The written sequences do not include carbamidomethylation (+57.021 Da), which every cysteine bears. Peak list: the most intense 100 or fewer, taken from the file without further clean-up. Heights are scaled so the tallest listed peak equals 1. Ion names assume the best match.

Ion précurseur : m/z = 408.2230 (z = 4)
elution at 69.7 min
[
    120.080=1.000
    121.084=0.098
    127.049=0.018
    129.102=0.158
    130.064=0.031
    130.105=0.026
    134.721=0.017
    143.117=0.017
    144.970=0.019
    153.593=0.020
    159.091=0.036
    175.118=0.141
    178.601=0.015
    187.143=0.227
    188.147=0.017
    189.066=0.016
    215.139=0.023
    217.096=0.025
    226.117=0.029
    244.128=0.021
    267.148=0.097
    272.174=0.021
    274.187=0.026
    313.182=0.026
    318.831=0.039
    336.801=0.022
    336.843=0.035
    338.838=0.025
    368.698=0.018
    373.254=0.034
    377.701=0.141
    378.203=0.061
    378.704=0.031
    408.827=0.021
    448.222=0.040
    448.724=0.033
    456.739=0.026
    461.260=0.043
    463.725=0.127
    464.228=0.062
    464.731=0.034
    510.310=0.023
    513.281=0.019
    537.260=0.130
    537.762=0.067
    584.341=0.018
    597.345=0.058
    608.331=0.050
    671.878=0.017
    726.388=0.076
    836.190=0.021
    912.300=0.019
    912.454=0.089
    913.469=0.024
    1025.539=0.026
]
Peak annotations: 175.118 y1 +R, 274.187 y2 +V, 373.254 y3 +V, 510.310 y4 +H, 597.345 y5 +S, 726.388 y6 +E, 912.454 y7 +W, 456.739 y7^2, 1025.539 y8 +I, 513.281 y8^2, 215.139 b2 +TL, 448.222 y7-NH3^2, 187.143 a2, 244.128 internal-DK, 120.080 immonium F, 159.091 immonium W, 121.084 immonium F isotope, 188.147 a2 isotope, 448.724 y7-NH3^2 isotope
Peptide call: TLFDKIWESHVVR (almost certain)
PTMs: none
Chemical formula: C76H116N20O20
Theoretical neutral mass: 1628.8675 Da
Bond coverage: 9 of 12
Precursor neutral mass: 1628.863 Da
Residues the ladder does not order: T1-L2, F3-K5

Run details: The sample derives from Nitrospira moscoviensis. Sample details: run type: fraction series; strain: M-1; genome: NZ_CP011801.1; material: cells; medium: NOB mineral salts medium with nitrite; setting: membrane bioreactor, steady state; extract: soluble protein fraction, high pH reversed-phase fractionated; fraction: high pH fraction 7. Proteins were proteolysed with trypsin. The peptides were measured on Q Exactive.